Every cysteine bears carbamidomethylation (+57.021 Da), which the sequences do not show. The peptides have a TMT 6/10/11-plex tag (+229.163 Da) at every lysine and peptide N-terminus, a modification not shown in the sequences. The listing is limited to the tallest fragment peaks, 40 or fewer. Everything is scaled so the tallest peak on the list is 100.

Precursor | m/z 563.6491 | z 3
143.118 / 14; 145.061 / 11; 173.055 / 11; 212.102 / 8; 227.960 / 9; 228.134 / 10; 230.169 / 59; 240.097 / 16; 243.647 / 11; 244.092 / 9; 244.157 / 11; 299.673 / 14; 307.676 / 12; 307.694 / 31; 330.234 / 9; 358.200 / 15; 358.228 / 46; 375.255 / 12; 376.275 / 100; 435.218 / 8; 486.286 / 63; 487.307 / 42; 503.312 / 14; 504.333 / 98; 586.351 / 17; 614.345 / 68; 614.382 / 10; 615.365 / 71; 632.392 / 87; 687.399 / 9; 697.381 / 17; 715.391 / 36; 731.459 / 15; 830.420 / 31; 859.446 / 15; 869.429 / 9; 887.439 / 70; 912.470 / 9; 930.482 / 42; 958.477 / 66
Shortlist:
  QQQTN(deam)GAVQQK (99%)
Molecular formula: C65[13C]8H123N19[15N]2O24; Precursor mass error: -0.2 ppm; Matched intensity: 86%; Bond coverage: 10 of 10; Stretches of unproven order: none
Peaks accounted for: [(145.06, "internal-N(deam)G-CO"), (173.06, "internal-N(deam)G"), (228.13, "internal-VQ"), (230.17, "tag ion"), (244.09, "internal-N(deam)GA"), (244.16, "y(2)-NH3++"), (330.23, "a(1)+"), (358.23, "b(1)+"), (376.28, "y(1)+"), (486.29, "b(2)+"), (487.31, "y(2)-NH3+"), (504.33, "y(2)+"), (586.35, "a(3)+"), (614.35, "b(3)+"), (614.38, "y(3)-H2O+"), (615.37, "y(3)-NH3+"), (632.39, "y(3)+"), (687.40, "a(4)+"), (697.38, "b(4)-H2O+"), (715.39, "b(4)+"), (731.46, "y(4)+"), (830.42, "b(5)+"), (859.45, "a(6)+"), (869.43, "b(6)-H2O+"), (887.44, "b(6)+"), (930.48, "a(7)+"), (958.48, "b(7)+")]

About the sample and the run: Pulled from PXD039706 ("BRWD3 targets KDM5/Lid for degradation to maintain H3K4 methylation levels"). Sample: Drosophila melanogaster. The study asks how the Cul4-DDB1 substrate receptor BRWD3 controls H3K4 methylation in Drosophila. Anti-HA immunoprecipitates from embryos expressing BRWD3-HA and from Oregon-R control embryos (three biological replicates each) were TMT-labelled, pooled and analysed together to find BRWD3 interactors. Conditions of this sample: material: embryos; time: 18-24 h after egg laying; extract: anti-HA immunoprecipitation; mixed conditions: BRWD3-HA IP and Oregon-R control IP, 3 replicates each. The peptides come from proteins digested with trypsin. Which instrument and fragmentation? Orbitrap Fusion and HCD.